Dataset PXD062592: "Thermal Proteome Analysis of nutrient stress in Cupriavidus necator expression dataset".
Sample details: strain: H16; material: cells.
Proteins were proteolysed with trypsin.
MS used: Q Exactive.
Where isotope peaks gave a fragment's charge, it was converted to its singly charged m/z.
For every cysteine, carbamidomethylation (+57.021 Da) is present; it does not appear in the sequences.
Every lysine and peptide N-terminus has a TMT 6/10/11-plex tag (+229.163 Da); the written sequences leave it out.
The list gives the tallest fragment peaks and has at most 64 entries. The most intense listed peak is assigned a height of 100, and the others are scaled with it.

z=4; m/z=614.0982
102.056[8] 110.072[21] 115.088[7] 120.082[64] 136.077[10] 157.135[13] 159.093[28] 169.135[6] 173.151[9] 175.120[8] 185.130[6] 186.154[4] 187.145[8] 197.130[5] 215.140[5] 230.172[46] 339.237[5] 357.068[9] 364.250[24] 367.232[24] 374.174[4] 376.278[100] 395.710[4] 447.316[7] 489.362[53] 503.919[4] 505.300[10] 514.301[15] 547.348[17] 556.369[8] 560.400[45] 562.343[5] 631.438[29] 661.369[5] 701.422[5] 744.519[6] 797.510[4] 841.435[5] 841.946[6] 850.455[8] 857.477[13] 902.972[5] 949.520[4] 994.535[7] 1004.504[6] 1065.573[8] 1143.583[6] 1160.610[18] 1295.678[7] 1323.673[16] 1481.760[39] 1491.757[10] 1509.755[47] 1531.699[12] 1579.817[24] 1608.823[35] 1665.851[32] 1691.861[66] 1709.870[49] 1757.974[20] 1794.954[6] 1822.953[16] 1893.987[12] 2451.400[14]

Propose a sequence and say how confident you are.
HFFEVDRYWVTLAALK [very high]

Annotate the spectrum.
102.056  immonium E
110.072  immonium H
120.082  immonium F
136.077  immonium Y
157.135  int LA-CO
159.093  immonium W
185.130  int LA
187.145  int TL-CO
197.130  int TL-H2O
215.140  int TL
230.172  cleaved tag
339.237  a1
364.250  y5-NH3^2+
367.232  b1
376.278  y1
395.710  b4^2+
489.362  y2
503.919  b9^3+
514.301  b2
560.400  y3
631.438  y4
661.369  b3
744.519  y5
902.972  b12-H2O^2+
1004.504  b6
1143.583  b7-NH3
1160.610  b7
1295.678  a8
1323.673  b8
1481.760  a9
1491.757  b9-H2O
1509.755  b9
1608.823  b10
1691.861  b11-H2O
1709.870  b11
1794.954  a12
1822.953  b12
1893.987  b13

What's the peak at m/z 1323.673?
The peak at m/z 1323.673 belongs to b8, i.e. the first 8 residues (HFFEVDRY), charge 1+.